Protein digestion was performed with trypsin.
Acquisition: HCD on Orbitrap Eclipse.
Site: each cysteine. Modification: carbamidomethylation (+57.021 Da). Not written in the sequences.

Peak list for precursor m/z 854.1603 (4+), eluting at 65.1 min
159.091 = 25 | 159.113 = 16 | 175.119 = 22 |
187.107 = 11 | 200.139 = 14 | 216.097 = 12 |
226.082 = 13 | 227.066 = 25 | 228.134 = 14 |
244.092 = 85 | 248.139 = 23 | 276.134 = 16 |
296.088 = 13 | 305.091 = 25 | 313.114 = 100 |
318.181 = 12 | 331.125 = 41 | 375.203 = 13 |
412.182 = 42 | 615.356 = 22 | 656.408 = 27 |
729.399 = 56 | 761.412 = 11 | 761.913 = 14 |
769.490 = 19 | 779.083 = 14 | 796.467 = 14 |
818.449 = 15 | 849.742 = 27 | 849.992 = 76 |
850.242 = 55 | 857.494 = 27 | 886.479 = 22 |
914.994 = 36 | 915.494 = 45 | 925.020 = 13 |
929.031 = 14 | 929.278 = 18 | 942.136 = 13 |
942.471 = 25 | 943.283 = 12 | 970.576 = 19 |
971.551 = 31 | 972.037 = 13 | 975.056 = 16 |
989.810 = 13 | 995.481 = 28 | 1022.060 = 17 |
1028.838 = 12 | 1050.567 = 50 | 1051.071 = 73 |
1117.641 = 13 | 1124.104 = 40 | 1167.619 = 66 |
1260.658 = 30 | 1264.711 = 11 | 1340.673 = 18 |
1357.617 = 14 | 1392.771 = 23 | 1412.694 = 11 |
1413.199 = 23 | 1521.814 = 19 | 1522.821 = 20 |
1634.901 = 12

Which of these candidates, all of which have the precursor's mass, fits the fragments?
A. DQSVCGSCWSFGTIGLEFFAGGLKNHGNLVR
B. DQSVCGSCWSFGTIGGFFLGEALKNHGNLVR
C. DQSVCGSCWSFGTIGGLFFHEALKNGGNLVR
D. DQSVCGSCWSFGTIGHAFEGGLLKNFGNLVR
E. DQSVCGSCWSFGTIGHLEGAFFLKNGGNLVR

Option E.

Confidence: very strong
Matched peaks: 313.114 b3-H2O, 244.092 b2, 1051.071 y20++ M+1, 1167.619 y22++, 729.399 y7, 1050.567 y20++, 915.494 y17++ M+1, 412.182 b4-H2O, 331.125 b3, 1124.104 y21++, 914.994 y17++, 1260.658 y23++, 995.481 y27+++, 857.494 y8, 159.091 imm(W), 942.471 y26+++ M+1, 305.091 internal-CGS, 227.066 b2-NH3, 1413.199 y26++ M+1, 1392.771 y13, 615.356 y6, 175.119 y1, 886.479 y16++, 1522.821 y14 M+1, 970.576 y9, 1521.814 y14, 1340.673 y24++, 1022.060 y19++, 276.134 internal-GAF, 159.113 internal-SV-CO, 200.139 internal-NL-CO, 761.913 y14++ M+1, 228.134 internal-NL, 1117.641 y10, 942.136 y26+++, 226.082 b2-H2O, 1634.901 y15, 216.097 a2, 1264.711 y11, 187.107 internal-SV, 1412.694 y26++, 761.412 y14++